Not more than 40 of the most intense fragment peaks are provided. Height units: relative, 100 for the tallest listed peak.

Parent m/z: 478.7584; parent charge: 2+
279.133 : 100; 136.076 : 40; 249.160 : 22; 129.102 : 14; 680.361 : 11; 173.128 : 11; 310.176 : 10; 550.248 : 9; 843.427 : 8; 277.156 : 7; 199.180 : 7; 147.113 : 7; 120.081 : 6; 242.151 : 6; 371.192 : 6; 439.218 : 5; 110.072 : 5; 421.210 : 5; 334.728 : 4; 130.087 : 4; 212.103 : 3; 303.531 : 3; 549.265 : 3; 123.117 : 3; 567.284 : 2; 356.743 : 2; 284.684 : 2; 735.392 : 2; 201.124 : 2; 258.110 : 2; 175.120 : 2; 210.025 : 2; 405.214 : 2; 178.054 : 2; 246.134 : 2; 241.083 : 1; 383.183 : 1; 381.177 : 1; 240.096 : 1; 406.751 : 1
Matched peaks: 147.113 y1; 310.176 y2; 439.218 y3; 680.361 y5; 843.427 y6; 277.156 b2; 129.102 y1-H2O; 130.087 y1-NH3; 421.210 y3-H2O; 549.265 y4-H2O; 550.248 y4-NH3; 249.160 a2; 240.096 internal QE-H2O; 242.151 internal IQ; 258.110 internal QE; 371.192 internal IQE; 405.214 internal YIQ; 136.076 Imm-Y
Match: IYIQEYK, probability 99%
Chemical formula: C46H69N9O13; Precursor error: +0.8 ppm; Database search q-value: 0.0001; Taxon: Pyrococcus furiosus

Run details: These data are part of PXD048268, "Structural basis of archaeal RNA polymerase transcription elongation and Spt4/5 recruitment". The sample comes from Pyrococcus furiosus. The sample: material: His-tag affinity eluate from cell lysate; genotype: His-tagged rpoD (RNA polymerase subunit D); treatment: pulldown bait: His-tagged RNA polymerase; time: 12 hours growth; medium: half-strength SME with yeast extract, peptone, pyruvate; setting: 95 °C, anaerobic. The sample was digested using trypsin. Data acquired on Q Exactive HF.